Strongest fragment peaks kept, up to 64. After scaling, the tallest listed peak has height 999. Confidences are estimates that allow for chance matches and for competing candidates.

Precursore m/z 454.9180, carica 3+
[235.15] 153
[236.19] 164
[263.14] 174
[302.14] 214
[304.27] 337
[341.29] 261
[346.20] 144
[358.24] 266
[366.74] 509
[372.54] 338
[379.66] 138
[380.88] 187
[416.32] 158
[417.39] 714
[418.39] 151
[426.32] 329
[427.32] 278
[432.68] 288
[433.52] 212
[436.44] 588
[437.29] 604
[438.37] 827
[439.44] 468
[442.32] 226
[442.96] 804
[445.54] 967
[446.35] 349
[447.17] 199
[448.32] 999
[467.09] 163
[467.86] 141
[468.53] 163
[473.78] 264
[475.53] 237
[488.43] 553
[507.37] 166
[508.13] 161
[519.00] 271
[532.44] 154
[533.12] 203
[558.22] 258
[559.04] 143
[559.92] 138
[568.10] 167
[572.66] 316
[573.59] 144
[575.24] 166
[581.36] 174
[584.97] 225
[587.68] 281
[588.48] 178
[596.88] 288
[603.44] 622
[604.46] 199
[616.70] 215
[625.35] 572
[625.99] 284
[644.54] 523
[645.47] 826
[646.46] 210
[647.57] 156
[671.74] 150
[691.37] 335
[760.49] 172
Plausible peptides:
1. LGQKGYLDALER | 99%
Elemental formula: C60H99N17O19 | Monoisotopic mass: 1361.7303 Da | Precursor error: +1.4 ppm | Cleavages seen: 7 of 11 | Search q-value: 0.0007 | Stretches of unproven order: K4-L7, E11-R12
Ions assigned:
* 304.27 = y2
* 380.88 = b7^2
* 417.39 = y3
* 418.39 = y3 13C
* 438.37 = b8^2
* 473.78 = b9^2
* 488.43 = y4
* 533.12 = y9^2
* 596.88 = y10^2
* 603.44 = y5
* 604.46 = y5 13C
* 625.35 = y11^2
* 760.49 = b7

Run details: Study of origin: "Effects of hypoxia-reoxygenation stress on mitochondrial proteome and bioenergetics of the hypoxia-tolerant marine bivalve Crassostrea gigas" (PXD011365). Organism of origin: Magallana gigas. Sample details: material: gill mitochondria. The peptides come from proteins digested with trypsin. The technique used to fragment the peptides was CID. Fragment tolerance: 0.5 m/z.